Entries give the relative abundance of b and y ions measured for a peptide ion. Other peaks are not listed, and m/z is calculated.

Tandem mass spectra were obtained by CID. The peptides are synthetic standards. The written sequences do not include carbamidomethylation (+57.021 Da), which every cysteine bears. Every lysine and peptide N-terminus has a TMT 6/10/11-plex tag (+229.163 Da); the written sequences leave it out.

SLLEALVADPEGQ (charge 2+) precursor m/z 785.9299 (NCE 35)
430.19 56 y4+
543.37 4 b3+
545.22 64 y5+
616.26 61 y6+
672.41 5 b4+
715.33 47 y7+
743.45 8 b5+
828.41 8 y8+
856.53 59 b6+
899.45 4 y9+
955.60 100 b7+
1026.64 78 b8+
1028.49 5 y10+
1141.67 71 b9+
1367.76 4 b11+
1424.78 3 b12+

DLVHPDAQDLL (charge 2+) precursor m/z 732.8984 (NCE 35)
345.20 3 b1+
453.75 6 b6++
454.73 1 y8++
458.28 4 b2+
489.27 4 b7++
553.30 9 b8++
557.35 14 b3+
559.31 2 y5+
610.81 100 b9++
667.35 65 b10++
694.41 41 b4+
771.39 20 y7+
906.49 5 b6+
908.45 5 y8+
977.53 4 b7+
1120.60 1 y10+

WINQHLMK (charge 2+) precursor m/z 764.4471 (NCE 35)
376.28 88 y1+
379.23 6 y4++
416.25 57 b1+
443.26 9 y5++
454.75 3 b5++
500.28 12 y6++
507.32 96 y2+
529.33 51 b2+
556.83 8 y7++
576.81 9 b7++
620.40 70 y3+
643.38 68 b3+
757.46 100 y4+
771.44 25 b4+
885.52 29 y5+
908.49 71 b5+
999.56 75 y6+
1021.58 59 b6+
1112.64 52 y7+
1152.62 46 b7+

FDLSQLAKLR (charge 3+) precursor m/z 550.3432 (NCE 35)
175.12 4 y1+
288.20 1 y2+
358.75 2 y4++
377.24 3 b1+
415.29 4 y5++
479.32 3 y6++
492.27 47 b2+
522.84 4 y7++
579.38 100 y8++
605.35 9 b3+
636.90 7 y9++
645.46 2 y3+
681.41 24 b8++
692.38 5 b4+
716.50 4 y4+
737.96 18 b9++
820.44 12 b5+
829.58 2 y5+
933.52 2 b6+
1004.56 2 b7+
1044.67 1 y7+

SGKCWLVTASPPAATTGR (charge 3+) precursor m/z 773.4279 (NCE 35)
337.19 5 y7++
374.22 12 b2+
385.71 10 y8++
429.23 2 y9++
434.24 2 y4+
446.26 10 b4++
505.27 15 y5+
515.27 12 y11++
539.30 39 b5++
576.31 15 y6+
595.84 66 b6++
621.35 5 y13++
645.38 100 b7++
673.36 73 y7+
695.90 73 b8++
714.39 20 y14++
731.48 76 b3+
794.40 2 y15++
823.46 5 b11++
857.45 49 y9+
871.99 29 b12++
891.51 5 b4+
907.51 7 b13++
928.48 41 y10+
943.02 12 b14++
973.03 17 y16++
993.55 5 b15++
1001.54 7 y17++
1029.53 59 y11+
1044.07 7 b16++
1072.58 66 b17++
1077.59 5 b5+
1128.60 22 y12+
1190.68 2 b6+
1241.68 5 y13+
1390.79 17 b8+
1548.86 5 b10+

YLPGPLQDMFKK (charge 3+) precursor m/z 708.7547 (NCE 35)
367.27 2 y2++
376.28 18 y1+
393.23 27 b1+
440.80 4 y3++
506.32 100 b2+
563.84 4 y5++
603.37 2 b3+
627.87 2 y6++
660.39 9 b4+
684.41 1 y7++
732.94 8 y8++
733.53 11 y2+
757.44 2 b5+
761.45 7 y9++
809.97 72 y10++
866.52 20 y11++
870.53 3 b6+
874.99 4 b11++
880.60 4 y3+
998.59 2 b7+
1011.64 5 y4+
1113.61 15 b8+
1126.67 3 y5+
1244.65 1 b9+
1254.73 1 y6+
1464.86 2 y8+

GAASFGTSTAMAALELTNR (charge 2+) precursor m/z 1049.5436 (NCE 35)
358.23 28 b2+
390.21 3 y3+
429.27 32 b3+
503.29 36 y4+
516.30 38 b4+
545.29 4 y10++
595.81 2 y11++
632.34 26 y5+
663.37 39 b5+
689.85 4 y13++
718.36 9 y14++
720.39 21 b6+
745.42 56 y6+
791.90 15 y15++
816.46 31 y7+
821.44 32 b7+
835.41 1 y16++
870.93 12 y17++
887.49 33 y8+
906.45 12 y18++
908.47 10 b8+
1009.52 56 b9+
1018.53 100 y9+
1080.55 28 b10+
1089.57 23 y10+
1190.62 26 y11+
1211.59 37 b11+
1277.65 39 y12+
1282.63 33 b12+
1353.67 60 b13+
1378.70 22 y13+
1435.72 82 y14+
1466.75 30 b14+
1582.79 31 y15+
1595.79 41 b15+
1669.82 47 y16+
1708.88 1 b16+
1740.86 16 y17+
1809.93 3 b17+
1811.90 7 y18+
1923.97 10 b18+

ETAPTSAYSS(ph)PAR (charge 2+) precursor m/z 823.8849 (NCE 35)
343.21 22 y3+
359.21 6 b1+
416.17 3 y7++
459.69 1 y8++
460.26 7 b2+
510.21 1 y4+
531.30 18 b3+
594.26 1 y11++
597.24 4 y5+
644.78 3 y12++
729.40 17 b5+
760.30 100 y6+
816.43 2 b6+
831.34 1 y7+
887.47 6 b7+
918.37 3 y8+
1019.42 5 y9+
1050.53 12 b8+
1116.47 11 y10+
1137.56 3 b9+
1187.51 3 y11+
1288.56 4 y12+
1472.65 8 b12+